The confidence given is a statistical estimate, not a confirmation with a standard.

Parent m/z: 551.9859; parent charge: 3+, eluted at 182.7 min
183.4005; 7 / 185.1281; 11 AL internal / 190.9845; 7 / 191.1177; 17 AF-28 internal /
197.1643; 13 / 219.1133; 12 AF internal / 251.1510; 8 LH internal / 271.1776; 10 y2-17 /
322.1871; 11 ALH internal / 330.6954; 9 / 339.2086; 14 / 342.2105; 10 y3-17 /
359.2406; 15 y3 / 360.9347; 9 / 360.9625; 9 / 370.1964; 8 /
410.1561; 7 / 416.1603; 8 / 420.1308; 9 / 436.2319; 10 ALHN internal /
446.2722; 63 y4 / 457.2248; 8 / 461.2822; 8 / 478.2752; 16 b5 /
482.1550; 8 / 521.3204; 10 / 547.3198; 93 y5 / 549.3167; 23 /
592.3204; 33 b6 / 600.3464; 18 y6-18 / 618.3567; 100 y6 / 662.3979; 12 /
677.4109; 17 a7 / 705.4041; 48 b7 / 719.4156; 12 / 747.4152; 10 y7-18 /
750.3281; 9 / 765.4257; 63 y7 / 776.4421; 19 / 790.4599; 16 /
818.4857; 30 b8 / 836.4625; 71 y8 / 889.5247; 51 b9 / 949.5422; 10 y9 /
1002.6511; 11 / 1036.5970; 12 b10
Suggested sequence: GVALHNILAFATSAIR
How sure: very strong
PTMs: none | Chemical formula: C75H124N22O20 | Mass error: -0.2 ppm | Matched intensity: 76% | Source protein: Exopolyphosphatase, putative (CT1713, Q8KBS0) | Species: Chlorobaculum tepidum | Stretches of unproven order: G1-H5, A14-R16

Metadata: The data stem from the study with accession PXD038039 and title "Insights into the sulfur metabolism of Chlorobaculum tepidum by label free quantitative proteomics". The sample material stems from Chlorobaculum tepidum TLS. Experimental condition: material: whole cell lysate; time: 40 hours post incubation. Digested with trypsin. The fragmentation method was HCD.